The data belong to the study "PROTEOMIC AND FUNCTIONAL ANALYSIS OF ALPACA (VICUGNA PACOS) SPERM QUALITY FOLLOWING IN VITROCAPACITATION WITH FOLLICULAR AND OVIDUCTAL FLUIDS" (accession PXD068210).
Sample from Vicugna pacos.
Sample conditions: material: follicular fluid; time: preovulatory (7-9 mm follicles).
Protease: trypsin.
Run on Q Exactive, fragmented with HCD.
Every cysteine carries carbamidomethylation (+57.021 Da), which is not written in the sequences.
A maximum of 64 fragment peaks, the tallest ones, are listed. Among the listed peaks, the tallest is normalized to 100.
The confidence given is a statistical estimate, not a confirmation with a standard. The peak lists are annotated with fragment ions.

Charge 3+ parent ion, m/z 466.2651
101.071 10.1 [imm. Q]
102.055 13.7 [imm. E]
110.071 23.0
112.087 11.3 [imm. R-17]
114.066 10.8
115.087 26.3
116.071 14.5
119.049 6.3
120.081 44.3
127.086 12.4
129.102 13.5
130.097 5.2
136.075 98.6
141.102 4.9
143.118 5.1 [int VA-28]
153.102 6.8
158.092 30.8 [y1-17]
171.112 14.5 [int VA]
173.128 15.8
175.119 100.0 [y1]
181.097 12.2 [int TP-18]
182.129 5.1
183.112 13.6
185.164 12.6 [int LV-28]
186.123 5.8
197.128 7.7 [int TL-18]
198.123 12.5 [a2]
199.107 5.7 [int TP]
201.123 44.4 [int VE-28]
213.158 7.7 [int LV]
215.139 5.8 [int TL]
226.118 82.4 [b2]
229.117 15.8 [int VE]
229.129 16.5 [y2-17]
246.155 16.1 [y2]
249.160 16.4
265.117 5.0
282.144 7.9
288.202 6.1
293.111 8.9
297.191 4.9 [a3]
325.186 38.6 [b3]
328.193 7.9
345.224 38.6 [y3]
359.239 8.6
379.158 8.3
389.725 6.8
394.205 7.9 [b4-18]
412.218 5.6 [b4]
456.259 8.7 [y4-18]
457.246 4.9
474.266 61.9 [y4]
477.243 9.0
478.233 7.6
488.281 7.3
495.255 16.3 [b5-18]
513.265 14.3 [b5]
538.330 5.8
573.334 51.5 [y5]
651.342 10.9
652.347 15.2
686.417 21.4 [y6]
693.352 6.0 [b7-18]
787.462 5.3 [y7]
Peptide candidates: {"PQVSTPTLVEVAR": "99%"}
Mods: none
Elemental formula: C61H105N17O20
Calculated mass: 1395.7722 Da
Intensity explained: 61%
Backbone bonds with an ion: 11 of 12
From protein: Albumin (ALB, A0A6I9IHM8)
Taxon: Vicugna pacos
Observed mass: 1395.773 Da
Peptide ends: one end was not made by the enzyme
Residues whose order the peaks leave open: P1-Q2